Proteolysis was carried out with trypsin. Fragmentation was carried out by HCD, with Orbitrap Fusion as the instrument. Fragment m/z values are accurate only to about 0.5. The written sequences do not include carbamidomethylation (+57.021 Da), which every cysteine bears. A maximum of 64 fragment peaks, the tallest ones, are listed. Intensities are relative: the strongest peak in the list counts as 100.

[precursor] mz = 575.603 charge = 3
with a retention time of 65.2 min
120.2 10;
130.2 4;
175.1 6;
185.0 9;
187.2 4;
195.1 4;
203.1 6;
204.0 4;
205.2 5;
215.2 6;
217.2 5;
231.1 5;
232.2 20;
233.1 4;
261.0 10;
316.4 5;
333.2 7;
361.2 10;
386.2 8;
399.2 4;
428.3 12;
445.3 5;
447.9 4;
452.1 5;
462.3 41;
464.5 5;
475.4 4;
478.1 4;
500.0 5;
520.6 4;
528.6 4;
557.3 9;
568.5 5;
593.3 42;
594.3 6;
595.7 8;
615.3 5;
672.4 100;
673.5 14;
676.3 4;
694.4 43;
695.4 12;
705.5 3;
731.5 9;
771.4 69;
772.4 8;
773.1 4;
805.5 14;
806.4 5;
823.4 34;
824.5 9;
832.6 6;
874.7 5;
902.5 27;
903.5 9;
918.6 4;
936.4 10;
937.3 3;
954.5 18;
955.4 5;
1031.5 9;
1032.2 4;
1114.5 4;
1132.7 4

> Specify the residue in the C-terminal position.
Arginine, symbol R.

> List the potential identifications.
RASIEDVMETMTEGR
Conf.: 0.99
Could also be: none close

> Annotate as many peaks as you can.
m/z 175.1: y1
m/z 232.2: y2
m/z 361.2: y3
m/z 386.2: b7²⁺
m/z 428.3: b4
m/z 462.3: y4
m/z 557.3: b5
m/z 593.3: y5
m/z 594.3: y5 iso1
m/z 672.4: b6
m/z 673.5: b6 iso1
m/z 676.3: y6-H2O
m/z 694.4: y6
m/z 695.4: y6 iso1
m/z 771.4: b7
m/z 772.4: b7 iso1
m/z 823.4: y7
m/z 824.5: y7 iso1
m/z 902.5: b8
m/z 903.5: b8 iso1
m/z 936.4: y8-H2O
m/z 937.3: y8-H2O iso1
m/z 954.5: y8
m/z 955.4: y8 iso1
m/z 1031.5: b9
m/z 1114.5: b10-H2O
m/z 1132.7: b10

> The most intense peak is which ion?
The peak at m/z 672.4 is assigned to b6, which represents the first 6 residues (RASIED), charge 1+.

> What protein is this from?
CBS domain-containing protein (KEC54_12770, A0AAX3WL81), residues 86 to 100 (shared; other genes: 2).

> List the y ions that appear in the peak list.
y1, y2, y3, y4, y5, y6, y7 and y8.